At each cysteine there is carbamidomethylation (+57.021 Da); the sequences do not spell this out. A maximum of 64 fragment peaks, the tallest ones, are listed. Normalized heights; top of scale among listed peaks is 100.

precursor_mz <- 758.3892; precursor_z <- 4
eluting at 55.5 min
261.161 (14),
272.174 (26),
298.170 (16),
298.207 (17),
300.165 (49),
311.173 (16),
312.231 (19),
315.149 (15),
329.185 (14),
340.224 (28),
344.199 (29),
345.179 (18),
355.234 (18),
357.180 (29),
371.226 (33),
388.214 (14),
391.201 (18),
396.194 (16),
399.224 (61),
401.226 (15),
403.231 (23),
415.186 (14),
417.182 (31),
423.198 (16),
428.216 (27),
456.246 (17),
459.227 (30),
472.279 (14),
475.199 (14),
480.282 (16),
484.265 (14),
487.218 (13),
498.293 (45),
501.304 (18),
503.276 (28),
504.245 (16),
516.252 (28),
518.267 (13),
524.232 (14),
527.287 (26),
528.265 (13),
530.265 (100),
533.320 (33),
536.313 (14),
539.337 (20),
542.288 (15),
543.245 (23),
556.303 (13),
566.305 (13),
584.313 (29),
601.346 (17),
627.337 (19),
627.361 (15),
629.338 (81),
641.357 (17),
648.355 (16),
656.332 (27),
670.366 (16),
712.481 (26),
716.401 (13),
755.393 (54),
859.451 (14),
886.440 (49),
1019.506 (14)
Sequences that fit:
1) MVLDAVEQVGGIYLVTADHGNAEDMVKR 90%
PTMs: none
Calculated monoisotopic mass: 3029.4950 Da
Precursor error: +10.8 ppm
Share of listed intensity explained: 34%
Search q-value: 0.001
Protein match: phosphoglycerate mutase (2,3-diphosphoglycerate-independent) (LOC123444704, M0WLI6)
Protein's organism: Hordeum vulgare
Measured neutral mass: 3029.528 Da
Residues whose order the peaks leave open: M1-L3, E7-Q8, V9-H19, G20-E23, M25-R28
Peak annotations: b3 at 344.199; internal VEQ at 357.180; internal GGIY at 391.201; internal VLDA at 399.224; internal DAVE at 415.186; internal AVEQ at 428.216; internal VEQV at 456.246; b4 at 459.227; b5 at 530.265; y4 at 533.320; b6 at 629.338; y5 at 648.355; b8 at 886.440; y9 at 1019.506

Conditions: The sample originates from Hordeum vulgare. Sample details: strain: Morex. Proteins were proteolysed with trypsin. Instrument = maXis.